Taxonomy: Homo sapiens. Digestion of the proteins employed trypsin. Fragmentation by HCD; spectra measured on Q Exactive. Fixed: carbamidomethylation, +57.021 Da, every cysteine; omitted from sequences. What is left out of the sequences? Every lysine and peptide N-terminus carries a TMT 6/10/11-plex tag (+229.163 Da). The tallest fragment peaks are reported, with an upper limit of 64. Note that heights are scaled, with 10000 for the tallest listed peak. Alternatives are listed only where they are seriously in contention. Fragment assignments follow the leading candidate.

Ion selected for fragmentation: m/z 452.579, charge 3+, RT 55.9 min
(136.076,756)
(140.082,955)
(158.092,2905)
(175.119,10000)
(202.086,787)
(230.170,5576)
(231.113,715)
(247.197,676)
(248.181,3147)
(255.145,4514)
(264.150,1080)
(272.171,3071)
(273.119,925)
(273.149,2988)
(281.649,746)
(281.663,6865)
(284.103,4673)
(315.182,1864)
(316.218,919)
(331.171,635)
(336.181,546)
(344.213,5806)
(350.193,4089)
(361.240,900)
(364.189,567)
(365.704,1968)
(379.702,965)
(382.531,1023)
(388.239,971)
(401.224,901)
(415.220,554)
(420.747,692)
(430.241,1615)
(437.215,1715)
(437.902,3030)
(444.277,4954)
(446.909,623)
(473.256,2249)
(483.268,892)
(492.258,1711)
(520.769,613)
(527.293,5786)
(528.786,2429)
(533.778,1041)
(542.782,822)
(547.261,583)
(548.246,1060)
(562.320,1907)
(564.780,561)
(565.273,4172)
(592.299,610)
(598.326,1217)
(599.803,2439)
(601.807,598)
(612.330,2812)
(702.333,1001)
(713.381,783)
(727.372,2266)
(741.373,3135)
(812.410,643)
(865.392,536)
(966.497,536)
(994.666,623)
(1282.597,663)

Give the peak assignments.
[(175.119, "y1"), (272.171, "y2"), (430.241, "y4"), (527.293, "y5"), (264.150, "y5++"), (598.326, "y6"), (727.372, "y7"), (364.189, "y7++"), (344.213, "b1"), (473.256, "b2"), (315.182, "b3++"), (379.702, "b4++"), (415.220, "b5++"), (492.258, "b7++"), (542.782, "b8++"), (158.092, "y1-NH3"), (255.145, "y2-NH3"), (612.330, "b3-NH3"), (741.373, "b4-NH3"), (812.410, "b5-NH3"), (533.778, "b8-H2O++"), (316.218, "a1"), (230.170, "intact tag")]

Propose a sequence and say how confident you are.
NEREAPGTPR
Confidence in the match: firm, 99%

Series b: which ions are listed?
b1, b2, b3, b4, b5, b7 and b8.

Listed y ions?
y1, y2, y4, y5, y6 and y7.

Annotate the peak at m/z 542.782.
Peak m/z 542.782 -> b8++: the first 8 residues (NEREAPGT), charge 2+.

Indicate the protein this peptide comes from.
NHS-like protein 3 (NHSL3, Q9P206), residues 178 to 187.